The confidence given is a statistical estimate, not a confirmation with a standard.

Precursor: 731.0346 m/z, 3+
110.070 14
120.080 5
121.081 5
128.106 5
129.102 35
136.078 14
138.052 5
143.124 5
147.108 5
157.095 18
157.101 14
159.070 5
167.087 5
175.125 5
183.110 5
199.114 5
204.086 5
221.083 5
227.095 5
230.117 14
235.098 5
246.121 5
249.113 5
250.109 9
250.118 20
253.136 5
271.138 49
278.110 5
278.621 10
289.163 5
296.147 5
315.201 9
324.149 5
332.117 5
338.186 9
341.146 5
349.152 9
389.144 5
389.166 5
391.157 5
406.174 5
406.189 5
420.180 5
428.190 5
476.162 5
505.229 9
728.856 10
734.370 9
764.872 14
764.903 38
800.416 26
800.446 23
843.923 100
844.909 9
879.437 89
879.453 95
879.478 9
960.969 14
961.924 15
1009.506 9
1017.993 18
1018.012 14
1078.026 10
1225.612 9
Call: GVNYASAAAGIRDETGQQLGGR (confidence 90%)
Precursor error: +1.9 ppm | Explained intensity: 55% | Bonds covered: 9 of 21 | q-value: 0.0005 | Observed mass: 2190.082 Da | Stretches of unproven order: G1-V2, A9-L19
Fragment annotation:
* 129.10 = a2
* 136.08 = Y immonium
* 157.10 = b2
* 175.13 = y1
* 230.12 = int(ASA)
* 250.12 = int(NY-CO)
* 253.14 = b3-H2O
* 271.14 = b3
* 278.11 = int(NY)
* 289.16 = y3
* 349.15 = int(NYA)
* 505.23 = b5
* 734.37 = b8
* 764.90 = y15^2
* 800.42 = y16^2
* 843.92 = y17^2
* 879.45 = y18^2
* 960.97 = y19^2
* 1009.51 = y20-NH3^2
* 1017.99 = y20^2

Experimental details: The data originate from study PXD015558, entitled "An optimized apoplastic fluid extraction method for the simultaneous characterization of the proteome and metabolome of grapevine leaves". The sample was obtained from Vitis vinifera. The study optimises a vacuum-infiltration-centrifugation method to extract apoplastic fluid from grapevine leaves for simultaneous proteome and metabolome profiling. Two cultivars, Trincadeira and Regent, were sampled from clonal plants. Proteins were fractionated by 1D gel and digested in-gel. Conditions of this sample: material: leaf apoplastic fluid; extract: apoplastic proteins, methanol/ammonium acetate precipitated, in-gel trypsin digest. Enzymatic digestion was performed using trypsin. Note that the instrument was TripleTOF 6600.